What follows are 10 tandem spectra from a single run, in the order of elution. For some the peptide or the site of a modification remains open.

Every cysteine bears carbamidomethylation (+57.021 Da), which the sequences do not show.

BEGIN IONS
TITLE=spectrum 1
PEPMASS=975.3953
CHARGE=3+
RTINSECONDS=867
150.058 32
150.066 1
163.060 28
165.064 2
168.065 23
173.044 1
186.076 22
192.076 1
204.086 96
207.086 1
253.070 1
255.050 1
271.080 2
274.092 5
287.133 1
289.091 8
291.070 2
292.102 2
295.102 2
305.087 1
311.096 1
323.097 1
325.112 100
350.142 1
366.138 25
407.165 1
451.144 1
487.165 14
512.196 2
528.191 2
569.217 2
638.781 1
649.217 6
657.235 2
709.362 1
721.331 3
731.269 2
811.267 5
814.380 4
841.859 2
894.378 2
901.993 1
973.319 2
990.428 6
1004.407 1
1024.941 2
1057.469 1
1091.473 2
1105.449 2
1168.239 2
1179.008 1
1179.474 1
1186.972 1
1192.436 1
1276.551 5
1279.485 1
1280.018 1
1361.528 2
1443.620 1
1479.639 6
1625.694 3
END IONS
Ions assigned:
ox HexNAc-2H2O 168.065
ox HexNAc-H2O 186.076
ox HexNAc 204.086
b3 287.133
ox HexHexNAc 366.138
ox HexHexNAcFuc 512.196
ox Hex2HexNAc 528.191
Y0²⁺ 638.781
y7 721.331
Y2²⁺ 841.859
y10 990.428
y11 1091.473
Y0 1276.551
Y1 1479.639
Y1+Fuc 1625.694
Assignment: NATPGDTGAGCQK, glycosylated (about 1648 Da of glycan, composition uncertain)
ID confidence: good
Other candidates: none

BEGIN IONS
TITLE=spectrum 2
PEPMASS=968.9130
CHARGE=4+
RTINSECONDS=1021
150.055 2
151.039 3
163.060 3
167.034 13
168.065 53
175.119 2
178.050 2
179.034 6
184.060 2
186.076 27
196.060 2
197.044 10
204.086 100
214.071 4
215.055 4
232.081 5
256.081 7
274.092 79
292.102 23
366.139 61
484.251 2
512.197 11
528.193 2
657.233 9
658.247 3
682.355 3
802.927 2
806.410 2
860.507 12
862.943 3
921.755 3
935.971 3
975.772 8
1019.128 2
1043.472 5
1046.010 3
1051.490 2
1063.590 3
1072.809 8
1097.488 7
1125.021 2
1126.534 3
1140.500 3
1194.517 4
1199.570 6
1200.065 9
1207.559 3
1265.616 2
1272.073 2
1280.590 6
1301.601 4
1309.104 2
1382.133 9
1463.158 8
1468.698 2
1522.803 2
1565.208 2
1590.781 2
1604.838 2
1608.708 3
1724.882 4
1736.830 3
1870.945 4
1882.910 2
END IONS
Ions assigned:
ox HexNAc-2H2O 168.065
y1 175.119
ox HexNAc-H2O 186.076
ox HexNAc 204.086
ox NeuAc-H2O 274.092
ox NeuAc 292.102
ox HexHexNAc 366.139
y4 484.251
ox HexHexNAcFuc 512.197
ox Hex2HexNAc 528.193
ox HexHexNAcNeuAc 657.233
y6 682.355
Y1²⁺ 862.943
Y1+Fuc²⁺ 935.971
Y4²⁺ 1126.534
Y5²⁺ 1207.559
y12 1265.616
Y1 1724.882
Y1+Fuc 1870.945
Assignment: KKPN[Glycan:HexNAc4Hex5Fuc1NeuAc2]ATAEPTPPDR
ID confidence: good
Other candidates: none
Modified residues: an N-glycan of composition HexNAc4Hex5Fuc1NeuAc2 on N4 | Calculated mass: 3871.6251 Da | Cleavages seen: 4 of 13 | Stretches of unproven order: P3-E8, P9-T10, P11-D13

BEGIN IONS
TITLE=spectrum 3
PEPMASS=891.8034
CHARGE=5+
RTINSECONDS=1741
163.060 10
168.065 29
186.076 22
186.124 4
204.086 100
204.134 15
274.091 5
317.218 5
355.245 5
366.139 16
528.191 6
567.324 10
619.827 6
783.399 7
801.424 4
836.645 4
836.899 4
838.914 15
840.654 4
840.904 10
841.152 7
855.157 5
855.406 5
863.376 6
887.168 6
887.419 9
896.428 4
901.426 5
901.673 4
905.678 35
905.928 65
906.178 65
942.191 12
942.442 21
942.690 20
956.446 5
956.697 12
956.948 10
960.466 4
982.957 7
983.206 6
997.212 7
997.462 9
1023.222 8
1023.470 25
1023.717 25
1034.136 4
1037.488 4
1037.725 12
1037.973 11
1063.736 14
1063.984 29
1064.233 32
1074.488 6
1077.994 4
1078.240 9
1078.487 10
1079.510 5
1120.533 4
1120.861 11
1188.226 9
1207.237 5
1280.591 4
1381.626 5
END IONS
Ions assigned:
ox HexNAc-2H2O 168.065
ox HexNAc-H2O 186.076
y2-H2O 186.124
ox HexNAc 204.086
y2 204.134
y3 317.218
b3 355.245
ox HexHexNAc 366.139
ox Hex2HexNAc 528.191
b5 567.324
b11²⁺ 619.827
b7 783.399
y7 801.424
b15²⁺ 838.914
Y0⁴⁺ 840.654
Y0⁴⁺+i 840.904
Y0⁴⁺+2i 841.152
b16-NH3²⁺ 887.419
Y2⁴⁺ 942.191
Y2⁴⁺+i 942.442
Y2⁴⁺+2i 942.690
Y4⁴⁺ 1023.222
Y4⁴⁺+i 1023.470
Y4⁴⁺+2i 1023.717
Y5⁴⁺ 1063.736
Y5⁴⁺+i 1063.984
Y5⁴⁺+2i 1064.233
y9 1079.510
Y0³⁺ 1120.533
Y0³⁺+i 1120.861
Y1³⁺ 1188.226
y22-NH3²⁺ 1280.591
Assignment: VVRPDSELGERPPEDN[Glycan:HexNAc3Hex3]QSFQYDHEAFLGK
ID confidence: good
Other candidates: none
Modified residues: an N-glycan of composition HexNAc3Hex3 on N16 | Calculated mass: 4453.9820 Da | Cleavages seen: 9 of 28 | Stretches of unproven order: V1-R3, P4-D5, S6-E7, L8-R11, P12-D15, N16-Q20, Y21-D22, H23-F26, G28-K29

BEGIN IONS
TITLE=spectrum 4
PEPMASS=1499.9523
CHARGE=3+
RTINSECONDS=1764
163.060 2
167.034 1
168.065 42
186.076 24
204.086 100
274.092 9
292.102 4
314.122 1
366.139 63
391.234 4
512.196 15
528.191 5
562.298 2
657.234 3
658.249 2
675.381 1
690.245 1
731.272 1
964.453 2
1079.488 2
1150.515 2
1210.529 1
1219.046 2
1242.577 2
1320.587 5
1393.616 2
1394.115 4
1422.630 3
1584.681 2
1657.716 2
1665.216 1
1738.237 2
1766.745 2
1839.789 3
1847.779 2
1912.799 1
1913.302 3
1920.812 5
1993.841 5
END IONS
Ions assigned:
ox HexNAc-2H2O 168.065
ox HexNAc-H2O 186.076
ox HexNAc 204.086
ox NeuAc-H2O 274.092
ox NeuAc 292.102
ox HexHexNAc 366.139
y3 391.234
ox HexHexNAcFuc 512.196
ox Hex2HexNAc 528.191
y5 562.298
ox HexHexNAcNeuAc 657.234
y6 675.381
y8 964.453
y9 1079.488
y10 1150.515
Y0²⁺ 1219.046
Y1²⁺ 1320.587
Y1+Fuc²⁺ 1393.616
Y1+Fuc²⁺+i 1394.115
y13 1422.630
Y5²⁺ 1665.216
Assignment: QLSCVANQN[Glycan:HexNAc4Hex5Fuc1NeuAc1]GSQADCELGNPFK with an M+1 precursor
ID confidence: good
Other candidates: none
Modified residues: an N-glycan of composition HexNAc4Hex5Fuc1NeuAc1 on N9 | Calculated mass: 4495.8147 Da | Cleavages seen: 7 of 21 | Stretches of unproven order: Q1-N9, G10-Q12, C15-E16, G18-N19, P20-K22

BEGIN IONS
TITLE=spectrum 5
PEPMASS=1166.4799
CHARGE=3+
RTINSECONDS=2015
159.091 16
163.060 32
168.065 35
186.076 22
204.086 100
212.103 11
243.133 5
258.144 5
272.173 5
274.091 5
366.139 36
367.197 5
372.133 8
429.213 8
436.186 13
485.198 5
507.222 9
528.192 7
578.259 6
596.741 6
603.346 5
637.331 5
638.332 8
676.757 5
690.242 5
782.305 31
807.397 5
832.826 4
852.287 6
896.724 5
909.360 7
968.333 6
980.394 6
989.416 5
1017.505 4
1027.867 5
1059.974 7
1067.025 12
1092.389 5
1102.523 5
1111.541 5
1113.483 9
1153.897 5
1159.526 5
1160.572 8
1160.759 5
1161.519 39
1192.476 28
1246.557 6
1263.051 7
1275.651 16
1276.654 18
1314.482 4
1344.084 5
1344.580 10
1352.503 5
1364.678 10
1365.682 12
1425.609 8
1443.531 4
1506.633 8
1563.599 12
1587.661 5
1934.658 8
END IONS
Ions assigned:
imm. W 159.091
ox HexNAc-2H2O 168.065
ox HexNAc-H2O 186.076
ox HexNAc 204.086
b2 243.133
int SGL 258.144
ox HexHexNAc 366.139
y3 367.197
b3 429.213
ox Hex2HexNAc 528.192
y8 989.416
Y0²⁺ 1059.974
y10 1159.526
Y1²⁺ 1161.519
y11 1246.557
Y2²⁺ 1263.051
Y3²⁺ 1344.084
Y3²⁺+i 1344.580
Assignment: LEWLGN[Glycan:HexNAc2Hex6]CSGLNDETYGYK
ID confidence: good
Other candidates: none
Modified residues: an N-glycan of composition HexNAc2Hex6 on N6 | Calculated mass: 3496.4121 Da | Cleavages seen: 6 of 17 | Stretches of unproven order: L1-E2, L4-C7, G9-L10, N11-Y15, G16-K18

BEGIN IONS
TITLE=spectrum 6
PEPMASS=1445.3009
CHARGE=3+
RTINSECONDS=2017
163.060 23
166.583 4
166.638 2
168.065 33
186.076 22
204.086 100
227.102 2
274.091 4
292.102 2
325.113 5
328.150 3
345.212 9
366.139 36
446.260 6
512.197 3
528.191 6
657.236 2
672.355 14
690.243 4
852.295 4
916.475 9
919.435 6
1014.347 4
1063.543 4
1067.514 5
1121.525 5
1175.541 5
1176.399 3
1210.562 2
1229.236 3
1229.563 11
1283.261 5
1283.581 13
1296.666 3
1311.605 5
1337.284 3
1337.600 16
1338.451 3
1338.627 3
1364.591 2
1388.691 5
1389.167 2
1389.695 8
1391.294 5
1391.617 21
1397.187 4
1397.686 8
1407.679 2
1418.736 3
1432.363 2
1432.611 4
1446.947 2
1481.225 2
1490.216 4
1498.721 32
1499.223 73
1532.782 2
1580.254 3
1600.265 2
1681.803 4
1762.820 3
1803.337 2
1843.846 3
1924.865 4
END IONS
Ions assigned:
ox HexNAc-2H2O 168.065
ox HexNAc-H2O 186.076
ox HexNAc 204.086
int PE 227.102
int PET 328.150
y3 345.212
ox HexHexNAc 366.139
y4 446.260
ox Hex2HexNAc 528.191
y6 672.355
y8 916.475
y9 1063.543
Y5³⁺ 1229.236
Y5³⁺+i 1229.563
Y0²⁺ 1397.187
Y0²⁺+i 1397.686
y12 1407.679
Y1²⁺ 1498.721
Y1²⁺+i 1499.223
Y2²⁺ 1600.265
Assignment: VFKPPSSTEALNDSQEFPFPETPTK, glycosylated (about 1541 Da of glycan, composition uncertain)
ID confidence: good
Other candidates: none

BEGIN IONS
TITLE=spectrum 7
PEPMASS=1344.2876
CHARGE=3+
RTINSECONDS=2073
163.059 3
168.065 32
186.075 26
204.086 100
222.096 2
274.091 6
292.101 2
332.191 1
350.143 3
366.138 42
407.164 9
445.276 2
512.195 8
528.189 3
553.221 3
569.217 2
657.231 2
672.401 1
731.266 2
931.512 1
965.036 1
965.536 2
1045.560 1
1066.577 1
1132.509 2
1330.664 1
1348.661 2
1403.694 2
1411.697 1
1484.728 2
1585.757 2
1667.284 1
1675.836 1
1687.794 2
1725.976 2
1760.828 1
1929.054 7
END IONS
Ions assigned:
ox HexNAc-2H2O 168.065
ox HexNAc-H2O 186.075
ox HexNAc 204.086
ox NeuAc-H2O 274.091
ox NeuAc 292.101
y3 332.191
ox HexHexNAc 366.138
y4 445.276
ox HexHexNAcFuc 512.195
ox Hex2HexNAc 528.189
ox HexHexNAcNeuAc 657.231
y7 672.401
y10 931.512
Y1²⁺ 965.036
Y1²⁺+i 965.536
y11 1045.560
Y2²⁺ 1066.577
Y0 1725.976
Y1 1929.054
Assignment: GLNIALVN[Glycan:HexNAc6Hex4Fuc1NeuAc1]GTTGAVLGQK with an M+1 precursor
ID confidence: good
Other candidates: none
Modified residues: an N-glycan of composition HexNAc6Hex4Fuc1NeuAc1 on N8 | Calculated mass: 4028.8193 Da | Cleavages seen: 5 of 17 | Stretches of unproven order: G1-V7, G9-T11, G12-V14, G16-K18

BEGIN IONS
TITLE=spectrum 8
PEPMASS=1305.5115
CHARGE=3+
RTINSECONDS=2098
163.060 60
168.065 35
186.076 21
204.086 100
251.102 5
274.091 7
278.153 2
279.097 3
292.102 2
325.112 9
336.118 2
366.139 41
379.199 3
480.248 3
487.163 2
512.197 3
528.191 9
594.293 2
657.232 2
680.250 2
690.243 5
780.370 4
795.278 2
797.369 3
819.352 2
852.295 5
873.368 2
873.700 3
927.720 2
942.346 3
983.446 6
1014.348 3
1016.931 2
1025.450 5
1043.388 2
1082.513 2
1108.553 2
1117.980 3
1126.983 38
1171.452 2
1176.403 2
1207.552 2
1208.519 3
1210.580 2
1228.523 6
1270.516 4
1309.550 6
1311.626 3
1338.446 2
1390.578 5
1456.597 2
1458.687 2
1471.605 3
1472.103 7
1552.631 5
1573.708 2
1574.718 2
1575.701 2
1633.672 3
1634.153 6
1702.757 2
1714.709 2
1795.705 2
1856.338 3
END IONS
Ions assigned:
ox HexNAc-2H2O 168.065
ox HexNAc-H2O 186.076
ox HexNAc 204.086
a2 251.102
y2 278.153
b2 279.097
b3 336.118
ox HexHexNAc 366.139
y3 379.199
y4 480.248
ox Hex2HexNAc 528.191
y5 594.293
b6 680.250
y6 780.370
b7 795.278
Y2³⁺ 819.352
Y3³⁺ 873.368
Y3³⁺+i 873.700
b8 942.346
Y0²⁺ 1025.450
b9 1043.388
y9 1108.553
Y1²⁺ 1126.983
b10 1171.452
Y2²⁺ 1228.523
b11 1270.516
Y3²⁺ 1309.550
Y4²⁺ 1390.578
b12 1456.597
Y5²⁺ 1471.605
Y5²⁺+i 1472.103
b13-H2O 1552.631
Assignment: DYGSQEDFTQVWNTTMK, glycosylated (about 1865 Da of glycan, composition uncertain)
ID confidence: good
Other candidates: none

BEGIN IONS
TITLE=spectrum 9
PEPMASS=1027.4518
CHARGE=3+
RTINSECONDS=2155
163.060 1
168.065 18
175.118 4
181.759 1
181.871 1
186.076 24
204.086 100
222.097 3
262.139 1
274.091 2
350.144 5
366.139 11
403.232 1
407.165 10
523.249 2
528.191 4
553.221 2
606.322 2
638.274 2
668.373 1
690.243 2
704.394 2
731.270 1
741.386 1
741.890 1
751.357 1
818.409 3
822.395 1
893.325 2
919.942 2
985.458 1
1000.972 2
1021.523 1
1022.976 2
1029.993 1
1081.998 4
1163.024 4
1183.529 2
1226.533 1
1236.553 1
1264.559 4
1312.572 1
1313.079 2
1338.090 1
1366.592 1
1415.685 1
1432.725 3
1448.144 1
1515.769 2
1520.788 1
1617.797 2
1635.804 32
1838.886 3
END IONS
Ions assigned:
ox HexNAc-2H2O 168.065
y1 175.118
ox HexNAc-H2O 186.076
ox HexNAc 204.086
ox HexHexNAc 366.139
y3 403.232
ox Hex2HexNAc 528.191
y6 704.394
Y1²⁺ 818.409
Y2²⁺ 919.942
Y3²⁺ 1000.972
Y4²⁺ 1081.998
Y5²⁺ 1163.024
Y0 1432.725
Y1 1635.804
Y2 1838.886
Assignment: DTGELNVTSILDR with an N-glycan of about 1648 Da, composition not settled
ID confidence: good
Other candidates: none

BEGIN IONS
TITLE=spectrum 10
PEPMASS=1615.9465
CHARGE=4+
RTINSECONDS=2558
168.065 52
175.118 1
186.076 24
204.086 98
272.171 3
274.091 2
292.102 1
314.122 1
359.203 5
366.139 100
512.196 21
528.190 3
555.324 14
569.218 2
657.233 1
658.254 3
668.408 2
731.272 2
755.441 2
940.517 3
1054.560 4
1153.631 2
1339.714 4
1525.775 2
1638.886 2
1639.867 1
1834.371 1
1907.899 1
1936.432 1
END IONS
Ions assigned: no assignments
Assignment: unknown

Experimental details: The proteins underwent trypsin digestion. For these spectra the fragmentation method was HCD.